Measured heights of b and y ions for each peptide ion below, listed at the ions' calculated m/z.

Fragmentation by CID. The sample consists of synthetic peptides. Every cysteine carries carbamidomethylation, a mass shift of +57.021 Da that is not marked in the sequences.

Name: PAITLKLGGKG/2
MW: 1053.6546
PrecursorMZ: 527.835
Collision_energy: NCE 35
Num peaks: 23
169.097 30 b2+
204.134 2 y2+
261.156 3 y3+
282.181 23 b3+
318.177 10 y4+
383.229 16 b4+
387.248 5 y8++
397.760 2 b8++
426.271 2 b9++
431.261 22 y5+
443.790 53 y9++
479.308 28 y10++
490.319 94 b10++
496.313 14 b5+
559.356 31 y6+
624.408 6 b6+
672.440 40 y7+
737.492 9 b7+
773.488 100 y8+
794.513 6 b8+
851.535 6 b9+
886.572 59 y9+
957.609 15 y10+

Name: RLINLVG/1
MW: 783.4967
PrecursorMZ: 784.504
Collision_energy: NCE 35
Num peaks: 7
270.192 2 b2+
383.277 9 b3+
497.319 21 b4+
515.319 1 y5+
610.404 32 b5+
628.403 3 y6+
709.472 100 b6+

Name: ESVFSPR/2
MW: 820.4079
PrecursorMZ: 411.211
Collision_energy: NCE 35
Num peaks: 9
217.082 2 b2+
253.640 2 y4++
272.172 45 y2+
303.174 8 y5++
316.150 3 b3+
359.204 100 y3+
463.219 1 b4+
506.272 33 y4+
605.341 5 y5+

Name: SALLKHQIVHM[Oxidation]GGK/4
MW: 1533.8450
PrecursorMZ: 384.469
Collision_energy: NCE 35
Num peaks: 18
131.081 6 y3++
159.076 7 b2+
272.160 2 b3+
322.663 1 y6++
325.703 1 b6++
341.512 2 y9+++
376.561 3 b10+++
408.191 2 y4+
421.905 22 y11+++
425.573 1 b11+++
443.234 1 y8++
459.599 100 y12+++
483.278 6 y13+++
511.764 7 y9++
545.250 2 y5+
564.338 3 b10++
575.811 5 y10++
632.353 2 y11++

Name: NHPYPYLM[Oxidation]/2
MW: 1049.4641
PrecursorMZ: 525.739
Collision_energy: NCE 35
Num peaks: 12
166.053 30 y1+
252.109 5 b2+
279.137 29 y2+
386.674 2 b6++
442.201 5 y3+
443.216 9 b7++
512.225 27 b4+
539.253 28 y4+
609.278 3 b5+
772.341 40 b6+
799.370 7 y6+
885.425 100 b7+

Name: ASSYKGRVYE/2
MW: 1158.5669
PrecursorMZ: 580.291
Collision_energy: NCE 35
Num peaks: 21
246.108 2 b3+
311.124 12 y2+
312.161 2 y5++
376.208 15 y6++
409.172 3 b4+
410.192 4 y3+
425.233 7 b8++
457.740 36 y7++
501.256 95 y8++
506.764 35 b9++
537.267 7 b5+
544.772 43 y9++
566.293 13 y4+
623.315 100 y5+
750.389 22 b7+
751.410 48 y6+
849.458 13 b8+
914.473 21 y7+
1001.505 11 y8+
1012.521 3 b9+
1088.537 2 y9+

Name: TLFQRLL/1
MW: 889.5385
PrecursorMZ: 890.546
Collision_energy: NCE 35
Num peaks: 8
362.207 4 b3+
401.287 5 y3+
490.266 5 b4+
529.346 8 y4+
646.367 100 b5+
676.414 9 y5+
759.451 44 b6+
789.498 9 y6+

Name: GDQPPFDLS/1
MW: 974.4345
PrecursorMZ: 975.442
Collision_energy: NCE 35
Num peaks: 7
334.161 2 y3+
398.167 1 b4+
642.288 15 b6+
675.335 93 y6+
757.315 27 b7+
803.393 10 y7+
870.399 100 b8+